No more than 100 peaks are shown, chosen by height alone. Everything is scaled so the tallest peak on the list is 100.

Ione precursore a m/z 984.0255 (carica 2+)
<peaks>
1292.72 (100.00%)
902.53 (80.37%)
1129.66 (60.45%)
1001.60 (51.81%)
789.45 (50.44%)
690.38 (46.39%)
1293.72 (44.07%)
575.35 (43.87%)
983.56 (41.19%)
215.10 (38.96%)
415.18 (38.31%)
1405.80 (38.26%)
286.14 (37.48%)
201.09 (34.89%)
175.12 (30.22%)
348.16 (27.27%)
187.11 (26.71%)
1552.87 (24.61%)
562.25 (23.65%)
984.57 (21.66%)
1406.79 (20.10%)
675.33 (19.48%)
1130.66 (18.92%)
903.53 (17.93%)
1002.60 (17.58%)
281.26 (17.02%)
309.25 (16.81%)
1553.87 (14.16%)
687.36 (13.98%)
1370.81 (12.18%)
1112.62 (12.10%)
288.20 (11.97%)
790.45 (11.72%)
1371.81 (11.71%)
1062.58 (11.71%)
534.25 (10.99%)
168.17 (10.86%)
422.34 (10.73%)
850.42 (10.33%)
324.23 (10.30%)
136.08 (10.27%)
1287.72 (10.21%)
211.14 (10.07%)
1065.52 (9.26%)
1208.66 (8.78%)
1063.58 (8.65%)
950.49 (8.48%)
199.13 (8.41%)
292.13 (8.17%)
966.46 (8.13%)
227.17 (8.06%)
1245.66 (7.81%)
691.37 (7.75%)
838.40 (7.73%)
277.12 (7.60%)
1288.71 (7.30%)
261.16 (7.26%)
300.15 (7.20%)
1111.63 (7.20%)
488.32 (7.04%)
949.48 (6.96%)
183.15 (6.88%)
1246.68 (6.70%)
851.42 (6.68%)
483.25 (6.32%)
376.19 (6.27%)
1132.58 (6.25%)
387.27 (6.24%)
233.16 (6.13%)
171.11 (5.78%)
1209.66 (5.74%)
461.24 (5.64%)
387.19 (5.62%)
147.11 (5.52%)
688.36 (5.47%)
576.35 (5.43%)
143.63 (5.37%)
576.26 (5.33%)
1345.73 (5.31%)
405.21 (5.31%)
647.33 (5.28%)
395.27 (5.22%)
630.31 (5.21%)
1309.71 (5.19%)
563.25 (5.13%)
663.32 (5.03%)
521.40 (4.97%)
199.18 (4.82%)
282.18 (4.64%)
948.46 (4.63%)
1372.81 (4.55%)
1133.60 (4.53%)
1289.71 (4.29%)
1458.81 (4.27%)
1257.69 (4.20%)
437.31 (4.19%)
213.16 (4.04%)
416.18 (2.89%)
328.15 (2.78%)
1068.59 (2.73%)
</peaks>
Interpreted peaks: 175.12 [y1], 288.20 [y2], 387.27 [y3], 488.32 [y4], 575.35 [y5], 690.38 [y6], 789.45 [y7], 902.53 [y8], 1001.60 [y9], 1129.66 [y10], 1292.72 [y11], 1405.80 [y12], 1552.87 [y13], 215.10 [b2], 286.14 [b3], 415.18 [b4], 562.25 [b5], 675.33 [b6], 838.40 [b7], 966.46 [b8], 1065.52 [b9], 1112.62 [y10-NH3], 187.11 [a2], 387.19 [a4], 534.25 [a5], 647.33 [a6], 171.11 [int. VA], 201.09 [int. AE], 213.16 [int. VL], 233.16 [int. FL-CO], 261.16 [int. FL], 277.12 [int. EF], 292.13 [int. YQ], 300.15 [int. VAE], 348.16 [int. AEF], 405.21 [int. LYQ], 461.24 [int. AEFL], 136.08 [immonium Y], 416.18 [b4 M+1], 563.25 [b5 M+1], 576.35 [y5 M+1], 691.37 [y6 M+1], 790.45 [y7 M+1], 903.53 [y8 M+1], 1002.60 [y9 M+1], 1130.66 [y10 M+1], 1293.72 [y11 M+1], 1406.79 [y12 M+1], 1553.87 [y13 M+1]
Top candidate: DVAEFLYQVLVDSTVLR [0.99]
PTMs: none
Chemical formula: C90H143N21O28
Calculated mass: 1966.0411 Da
Precursor mass error: -2.4 ppm
Backbone bonds with an ion: 15 of 16
Protein match: Signal recognition particle receptor subunit beta (SRPRB, H0Z8B1)
Protein positions: 138-154
Organism: Taeniopygia guttata
Measured neutral mass: 1966.036 Da
Order taken from the database: D1-V2

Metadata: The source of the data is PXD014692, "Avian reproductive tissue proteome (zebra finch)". The analysed material came from Taeniopygia guttata. Experimental condition: run type: fraction series; extract: RIPA buffer protein extract, SDS-PAGE in-gel tryptic digest. Proteins were cut into peptides with trypsin. These are HCD spectra acquired on Q Exactive.